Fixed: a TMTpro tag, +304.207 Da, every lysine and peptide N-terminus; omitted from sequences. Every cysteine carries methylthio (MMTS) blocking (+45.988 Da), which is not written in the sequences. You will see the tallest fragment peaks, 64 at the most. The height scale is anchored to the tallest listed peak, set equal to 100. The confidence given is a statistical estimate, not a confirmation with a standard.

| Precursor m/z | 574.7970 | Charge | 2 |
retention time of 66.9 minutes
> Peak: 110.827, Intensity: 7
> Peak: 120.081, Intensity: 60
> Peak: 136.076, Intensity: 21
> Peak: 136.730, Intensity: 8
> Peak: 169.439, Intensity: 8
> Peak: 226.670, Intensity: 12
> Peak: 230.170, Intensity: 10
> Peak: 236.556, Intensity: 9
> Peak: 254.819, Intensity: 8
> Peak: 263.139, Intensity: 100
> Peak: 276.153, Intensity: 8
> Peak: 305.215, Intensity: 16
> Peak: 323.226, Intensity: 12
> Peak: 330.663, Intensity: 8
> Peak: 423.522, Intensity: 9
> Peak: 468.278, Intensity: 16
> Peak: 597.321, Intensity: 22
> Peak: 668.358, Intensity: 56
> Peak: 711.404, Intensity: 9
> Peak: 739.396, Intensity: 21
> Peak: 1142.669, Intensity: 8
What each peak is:
mz,ion
263.139,y2 +PF
468.278,b1 +Y
597.321,b2 +E
668.358,b3 +A
739.396,b4 +A
711.404,a4
120.081,F immonium
136.076,Y immonium
305.215,tag ion
Peptide matches:
1) YEAAFPF - almost certain
Mods: only the fixed ones; Chemical formula: C51[13C]7H78N8[15N]2O14; Calculated monoisotopic mass: 1147.5875 Da; Precursor mass error: -7.0 ppm; Cleavages seen: 5 of 6; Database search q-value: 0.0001; Neutral mass: 1147.579 Da; Termini: one end was not made by the enzyme; Order taken from the database: P6-F7

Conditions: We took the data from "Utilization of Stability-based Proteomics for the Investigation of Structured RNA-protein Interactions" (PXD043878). The sample material stems from Homo sapiens. Recorded for this sample: strain: LNCaP; material: nuclear lysate. Digestion protease: trypsin. Acquisition details: instrument Orbitrap Exploris 480, fragmentation HCD.